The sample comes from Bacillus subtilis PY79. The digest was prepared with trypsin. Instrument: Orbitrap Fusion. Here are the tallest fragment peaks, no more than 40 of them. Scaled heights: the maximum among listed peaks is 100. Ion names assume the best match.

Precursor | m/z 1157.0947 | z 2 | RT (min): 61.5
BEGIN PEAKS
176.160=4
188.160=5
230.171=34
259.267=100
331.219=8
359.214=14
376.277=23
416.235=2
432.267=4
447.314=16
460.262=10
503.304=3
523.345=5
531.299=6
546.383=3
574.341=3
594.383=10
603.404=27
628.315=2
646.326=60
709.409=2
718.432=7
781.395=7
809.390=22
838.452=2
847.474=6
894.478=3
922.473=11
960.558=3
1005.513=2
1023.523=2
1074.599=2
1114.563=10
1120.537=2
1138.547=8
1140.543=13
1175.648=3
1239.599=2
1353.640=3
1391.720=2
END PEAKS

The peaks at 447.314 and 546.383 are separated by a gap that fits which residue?
Gap 99.069: valine (V), residue mass 99.068.

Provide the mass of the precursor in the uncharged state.
Take the m/z, subtract 1.00728, multiply what remains by 2, and you get 2312.175 Da.

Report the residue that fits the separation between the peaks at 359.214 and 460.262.
They sit 101.048 apart, and that matches threonine (T) (residue mass 101.048).

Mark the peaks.
intact tag at 230.171; a1 at 331.219; b1 at 359.214; y1 at 376.277; a2 at 432.267; y2 at 447.314; b2 at 460.262; a3 at 503.304; b3 at 531.299; y3 at 546.383; y4 at 603.404; b4-18 at 628.315; b4 at 646.326; y5 at 718.432; a5 at 781.395; b5 at 809.390; y6 at 847.474; a6 at 894.478; b6 at 922.473; y7 at 960.558; b7-18 at 1005.513; b7 at 1023.523; y8 at 1074.599; b8-18 at 1120.537; b8 at 1138.547; y9 at 1175.648; b9 at 1239.599; b10 at 1353.640; y11 at 1391.720

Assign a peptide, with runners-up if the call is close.
(tmt)-ETADYITDTNIEDGVAK(tmt), secure

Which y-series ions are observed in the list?
y1, y2, y3, y4, y5, y6, y7, y8, y9 and y11.

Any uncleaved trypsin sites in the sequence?
None.

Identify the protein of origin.
5-amino-6-(5-phospho-D-ribitylamino)uracil phosphatase YcsE (ycsE, P42962), residues 226 to 242.

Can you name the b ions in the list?
b1, b2, b3, b4, b5, b6, b7, b8, b9 and b10.